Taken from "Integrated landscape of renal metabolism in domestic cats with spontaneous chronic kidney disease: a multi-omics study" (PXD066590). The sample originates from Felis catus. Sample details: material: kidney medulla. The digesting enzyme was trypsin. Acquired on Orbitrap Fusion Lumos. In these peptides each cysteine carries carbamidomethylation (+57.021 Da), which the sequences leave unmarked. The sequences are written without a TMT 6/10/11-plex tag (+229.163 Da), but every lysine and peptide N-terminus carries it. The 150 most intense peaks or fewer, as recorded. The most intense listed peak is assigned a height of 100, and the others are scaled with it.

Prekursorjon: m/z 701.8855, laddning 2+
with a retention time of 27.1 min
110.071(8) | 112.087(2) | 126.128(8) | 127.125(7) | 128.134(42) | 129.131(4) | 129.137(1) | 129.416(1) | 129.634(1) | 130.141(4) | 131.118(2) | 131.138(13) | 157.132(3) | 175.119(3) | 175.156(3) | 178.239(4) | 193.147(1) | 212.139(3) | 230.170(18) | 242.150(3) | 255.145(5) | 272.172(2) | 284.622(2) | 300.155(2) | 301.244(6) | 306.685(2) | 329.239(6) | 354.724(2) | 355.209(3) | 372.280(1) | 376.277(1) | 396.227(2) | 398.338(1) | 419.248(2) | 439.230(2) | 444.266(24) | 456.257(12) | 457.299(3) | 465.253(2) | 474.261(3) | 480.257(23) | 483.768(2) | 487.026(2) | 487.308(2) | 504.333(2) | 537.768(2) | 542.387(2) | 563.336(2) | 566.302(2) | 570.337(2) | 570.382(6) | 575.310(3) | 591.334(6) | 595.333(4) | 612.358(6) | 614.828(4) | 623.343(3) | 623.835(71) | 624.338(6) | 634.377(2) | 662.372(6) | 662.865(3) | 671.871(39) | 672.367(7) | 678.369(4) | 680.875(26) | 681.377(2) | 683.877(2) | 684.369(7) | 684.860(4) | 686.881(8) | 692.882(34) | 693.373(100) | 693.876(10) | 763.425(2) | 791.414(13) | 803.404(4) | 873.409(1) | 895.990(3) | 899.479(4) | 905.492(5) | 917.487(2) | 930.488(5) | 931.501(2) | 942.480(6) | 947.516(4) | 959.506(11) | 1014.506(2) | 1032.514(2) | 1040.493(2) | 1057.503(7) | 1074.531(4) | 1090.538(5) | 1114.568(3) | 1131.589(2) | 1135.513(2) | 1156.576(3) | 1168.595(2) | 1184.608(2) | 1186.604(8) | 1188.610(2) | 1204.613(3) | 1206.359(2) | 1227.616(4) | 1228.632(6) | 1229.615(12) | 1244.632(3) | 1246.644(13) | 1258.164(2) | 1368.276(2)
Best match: VDFAERPSPR, 0.99
Monoisotopic mass: 1401.7568 Da | Mass error: -0.2 ppm | Explained intensity: 55%
What each peak is:
R-NH3 immonium: 112.087
tag reporter: 126.128
tag reporter: 127.125
tag reporter: 128.134
tag reporter: 129.131
tag reporter: 129.137
tag reporter: 130.141
tag reporter: 131.138
y(1): 175.119
cleaved tag: 230.170
y(2)-NH3: 255.145
y(2): 272.172
a(1): 301.244
y(5)^2: 306.685
b(1): 329.239
y(4)-NH3: 439.230
b(2): 444.266
y(4): 456.257
b(6)-H2O^2: 465.253
b(6)^2: 474.261
y(8)^2: 480.257
y(9)^2: 537.768
a(3): 563.336
b(8)^2: 566.302
b(3): 591.334
y(5)-NH3: 595.333
y(5): 612.358
b(9)^2: 614.828
a(4): 634.377
b(4): 662.372
prec-H2O^2: 692.882
prec-NH3^2: 693.373
prec-NH3^2+i: 693.876
b(5): 791.414
b(6)-NH3: 930.488
y(8)-NH3: 942.480
b(6): 947.516
y(8): 959.506
y(9)-NH3: 1057.503
y(9): 1074.531
b(8)-NH3: 1114.568